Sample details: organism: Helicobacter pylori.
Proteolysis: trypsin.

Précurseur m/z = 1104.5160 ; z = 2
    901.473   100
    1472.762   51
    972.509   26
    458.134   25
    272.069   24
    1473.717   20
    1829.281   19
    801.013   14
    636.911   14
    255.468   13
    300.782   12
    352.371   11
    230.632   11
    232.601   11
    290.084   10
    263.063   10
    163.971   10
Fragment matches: 901.473 y8 | 972.509 y9 | 1472.762 y15 | 290.084 b2 | 272.069 b2-H2O | 458.134 b4-H2O
Likeliest peptide: EC(+57.02)EGFLGGSADLAPSNNTQLK
Match confidence: 60%
Neutral mass: 2207.017 Da